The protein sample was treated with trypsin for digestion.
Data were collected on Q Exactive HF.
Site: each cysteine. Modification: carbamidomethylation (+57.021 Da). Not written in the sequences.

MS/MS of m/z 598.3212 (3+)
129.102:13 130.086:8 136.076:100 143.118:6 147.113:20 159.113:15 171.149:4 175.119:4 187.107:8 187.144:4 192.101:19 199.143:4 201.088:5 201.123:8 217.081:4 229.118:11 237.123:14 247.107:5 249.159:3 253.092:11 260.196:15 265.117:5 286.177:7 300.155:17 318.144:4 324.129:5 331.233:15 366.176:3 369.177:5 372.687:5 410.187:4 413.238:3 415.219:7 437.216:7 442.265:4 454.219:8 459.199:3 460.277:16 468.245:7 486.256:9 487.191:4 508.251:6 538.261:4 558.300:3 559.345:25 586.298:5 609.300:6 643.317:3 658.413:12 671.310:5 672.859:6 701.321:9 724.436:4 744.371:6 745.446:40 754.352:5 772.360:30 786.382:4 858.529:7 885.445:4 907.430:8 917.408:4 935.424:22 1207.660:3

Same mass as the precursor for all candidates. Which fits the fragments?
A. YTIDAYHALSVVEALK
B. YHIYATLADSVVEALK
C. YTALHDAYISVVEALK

C.

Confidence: 0.99
Peaks accounted for:
147.113 y1
260.196 y2
331.233 y3
460.277 y4
559.345 y5
658.413 y6
745.446 y7
858.529 y8
1207.660 y11
672.859 y12++
265.117 b2
586.298 b5
701.321 b6
772.360 b7
935.424 b8
129.102 y1-H2O
130.086 y1-NH3
442.265 y4-H2O
247.107 b2-H2O
318.144 b3-H2O
754.352 b7-H2O
917.408 b8-H2O
237.123 a2
558.300 a5
744.371 a7
907.430 a8
159.113 int(SV-CO)
171.149 int(VV-CO)
187.107 int(SV)
199.143 int(VV)
201.088 int(EA)
201.123 int(IS)
229.118 int(VE)
253.092 int(HD)
286.177 int(TAL)
300.155 int(VEA)
324.129 int(HDA)
366.176 int(LHD)
413.238 int(VEAL)
415.219 int(SVVE)
437.216 int(ALHD)
487.191 int(HDAY)
136.076 imm. Y